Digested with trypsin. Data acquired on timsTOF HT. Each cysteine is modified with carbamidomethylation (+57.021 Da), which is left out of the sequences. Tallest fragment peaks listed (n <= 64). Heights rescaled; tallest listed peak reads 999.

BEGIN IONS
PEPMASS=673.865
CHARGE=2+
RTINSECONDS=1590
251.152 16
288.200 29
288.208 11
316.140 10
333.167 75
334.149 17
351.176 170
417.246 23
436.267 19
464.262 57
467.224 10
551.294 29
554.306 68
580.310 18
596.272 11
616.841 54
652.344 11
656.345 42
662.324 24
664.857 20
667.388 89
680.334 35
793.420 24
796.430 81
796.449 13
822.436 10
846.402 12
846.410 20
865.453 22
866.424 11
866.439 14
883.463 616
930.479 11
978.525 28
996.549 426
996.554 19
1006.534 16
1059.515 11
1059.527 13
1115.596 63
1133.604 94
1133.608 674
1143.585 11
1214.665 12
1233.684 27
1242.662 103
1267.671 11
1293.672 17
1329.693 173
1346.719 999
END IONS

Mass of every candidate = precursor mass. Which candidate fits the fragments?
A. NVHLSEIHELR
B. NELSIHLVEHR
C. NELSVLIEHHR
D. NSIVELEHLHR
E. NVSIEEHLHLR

Candidate A, NVHLSEIHELR. The number of matched b and y ions is 16 for A, 1 for B, 1 for C, 1 for D and 4 for E.

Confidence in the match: 99%
What each peak is: {"y2": 288.200, "y3": 417.246, "y4": 554.306, "y5": 667.388, "y6": 796.430, "y7": 883.463, "y8": 996.549, "y9": 1133.604, "y10++": 616.841, "b3": 351.176, "b4": 464.262, "b5": 551.294, "b6": 680.334, "b7": 793.420, "b8": 930.479, "b9": 1059.527, "y7-H2O": 865.453, "y7-NH3": 866.439, "y9-H2O": 1115.596, "y10-H2O": 1214.665, "b3-H2O": 333.167, "b3-NH3": 334.149, "b6-H2O": 662.324, "a4": 436.267, "a6": 652.344, "p-H2O++": 664.857, "p": 1346.719, "internal-HL": 251.152, "internal-HLSE": 467.224}